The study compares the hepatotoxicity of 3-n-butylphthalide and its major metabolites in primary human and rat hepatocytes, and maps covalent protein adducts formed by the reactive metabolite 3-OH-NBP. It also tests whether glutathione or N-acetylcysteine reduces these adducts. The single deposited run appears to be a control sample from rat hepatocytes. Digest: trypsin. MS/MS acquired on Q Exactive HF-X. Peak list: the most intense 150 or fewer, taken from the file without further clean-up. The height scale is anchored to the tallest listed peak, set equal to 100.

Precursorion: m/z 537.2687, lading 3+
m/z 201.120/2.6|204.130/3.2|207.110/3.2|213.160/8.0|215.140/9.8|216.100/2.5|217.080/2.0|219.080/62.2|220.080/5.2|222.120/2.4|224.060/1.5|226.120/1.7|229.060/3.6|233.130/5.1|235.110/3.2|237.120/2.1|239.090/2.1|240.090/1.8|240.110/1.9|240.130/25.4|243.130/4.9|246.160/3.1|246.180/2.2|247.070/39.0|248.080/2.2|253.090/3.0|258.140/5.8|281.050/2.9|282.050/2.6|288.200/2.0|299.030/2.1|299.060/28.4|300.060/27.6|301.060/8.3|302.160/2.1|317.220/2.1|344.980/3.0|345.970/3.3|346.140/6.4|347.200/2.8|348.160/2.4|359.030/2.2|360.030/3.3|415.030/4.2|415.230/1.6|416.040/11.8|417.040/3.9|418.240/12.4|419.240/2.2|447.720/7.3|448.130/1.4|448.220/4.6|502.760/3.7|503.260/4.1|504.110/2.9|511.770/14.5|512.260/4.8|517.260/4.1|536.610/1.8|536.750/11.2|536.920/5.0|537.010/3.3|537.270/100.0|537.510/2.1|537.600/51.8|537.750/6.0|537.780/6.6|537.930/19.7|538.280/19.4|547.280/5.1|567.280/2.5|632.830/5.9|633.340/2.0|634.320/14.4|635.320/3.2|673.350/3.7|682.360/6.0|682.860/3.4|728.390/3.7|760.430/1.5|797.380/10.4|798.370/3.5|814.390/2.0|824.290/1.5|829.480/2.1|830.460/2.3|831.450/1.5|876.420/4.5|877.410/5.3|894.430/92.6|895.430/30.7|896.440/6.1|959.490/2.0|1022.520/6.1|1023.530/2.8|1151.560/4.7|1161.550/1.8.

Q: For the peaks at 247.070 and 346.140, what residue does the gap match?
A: For a gap of 99.070, the match is valine (V), with residue mass 99.068.

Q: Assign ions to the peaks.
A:
246.160 → y2
347.200 → y3
418.240 → y4
547.280 → y5
634.320 → y6
797.380 → y7
894.430 → y8
447.720 → y8++
1022.520 → y9
511.770 → y9++
1151.560 → y10
632.830 → y11++
682.360 → y12++
247.070 → b2
346.140 → b3
876.420 → y8-H2O
877.410 → y8-NH3
502.760 → y9-H2O++
503.260 → y9-NH3++
567.280 → y10-H2O++
673.350 → y12-H2O++
229.060 → b2-H2O
219.080 → a2
537.270 → precursor+++
213.160 → VL internal
217.080 → SE internal
419.240 → y4 13C
448.220 → y8++ 13C
537.600 → precursor+++ 13C
537.930 → precursor+++ 13C2
635.320 → y6 13C
682.860 → y12++ 13C
895.430 → y8 13C
896.440 → y8 13C2
1023.530 → y9 13C

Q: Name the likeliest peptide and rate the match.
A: DMVLEKPYSEATAR
P(correct): 99%

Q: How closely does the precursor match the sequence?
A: Theory gives m/z 537.2679; the error is then +1.6 ppm.